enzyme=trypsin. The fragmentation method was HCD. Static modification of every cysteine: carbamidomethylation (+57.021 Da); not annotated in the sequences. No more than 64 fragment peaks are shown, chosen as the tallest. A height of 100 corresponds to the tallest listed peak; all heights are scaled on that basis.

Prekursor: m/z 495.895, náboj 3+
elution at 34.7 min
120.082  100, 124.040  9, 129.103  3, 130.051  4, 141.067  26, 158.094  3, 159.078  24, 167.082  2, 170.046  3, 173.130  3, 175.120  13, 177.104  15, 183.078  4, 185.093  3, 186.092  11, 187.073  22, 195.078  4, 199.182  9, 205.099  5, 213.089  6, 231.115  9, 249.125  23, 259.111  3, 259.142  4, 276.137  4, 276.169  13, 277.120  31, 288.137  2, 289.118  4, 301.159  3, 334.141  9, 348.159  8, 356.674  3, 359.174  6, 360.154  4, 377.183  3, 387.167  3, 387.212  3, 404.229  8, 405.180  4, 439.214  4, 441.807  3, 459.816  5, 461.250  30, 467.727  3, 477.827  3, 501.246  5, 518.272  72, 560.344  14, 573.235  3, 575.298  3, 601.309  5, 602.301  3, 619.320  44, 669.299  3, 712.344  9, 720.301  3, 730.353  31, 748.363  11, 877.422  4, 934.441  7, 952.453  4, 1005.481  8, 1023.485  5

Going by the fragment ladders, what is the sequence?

Charge 3+ and m/z 495.895 put the neutral mass of the precursor at 1484.663 Da.

y-ion series, C-terminus onward, starting at 19.018 (water plus a proton):
y1 175.120: +156.102 = R
y2 276.169: +101.049 = T
y3 404.229: +128.060 = Q
y4 461.250: +57.021 = G
y5 518.272: +57.022 = G
y6 619.320: +101.048 = T
y7 748.363: +129.043 = E
y9 952.453: +204.090 = possibly F + G (order not shown)
y10 1023.485: +71.032 = A
Remaining mass between the last y ion and MH+: 462.19 = a gap that this step does not resolve

Series: b; read from: N-terminus; start: a proton (1.007):
b ion 187.073: +186.066 = possibly W, or A + D, or E + G (order not shown)
b ion 334.141: +147.068 = F

Across the two ladders, b 334.141 to the complement of y 1023.485: 129.05 = E

These singly charged ions give only part of the sequence: [gap 186.066]FEA[gap 204.090]ETGGQTR.

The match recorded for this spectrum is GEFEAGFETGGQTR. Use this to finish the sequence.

186.066 = GE (calculated 186.064)
204.090 = GF (calculated 204.090)
The whole peptide comes to 1484.653 Da, against 1484.663 measured.

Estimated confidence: 99%
Ions assigned: 120.082 [immonium F], 158.094 [y1-17], 159.078 [a2], 175.120 [y1], 177.104 [int(GF-28)], 187.073 [b2], 205.099 [int(GF)], 249.125 [int(EF-28)], 259.111 [int(EF-18)], 259.142 [y2-17], 276.137 [int(AGF)], 276.169 [y2], 277.120 [int(EF)], 301.159 [y6-18^2], 334.141 [b3], 348.159 [int(FEA)], 404.229 [y3], 405.180 [int(FEAG)], 439.214 [y8-18^2], 461.250 [y4], 467.727 [y9-18^2], 501.246 [y5-17], 518.272 [y5], 573.235 [b6-18], 601.309 [y6-18], 619.320 [y6], 720.301 [b7-18], 730.353 [y7-18], 748.363 [y7], 877.422 [y8-18], 934.441 [y9-18], 952.453 [y9], 1005.481 [y10-18], 1023.485 [y10]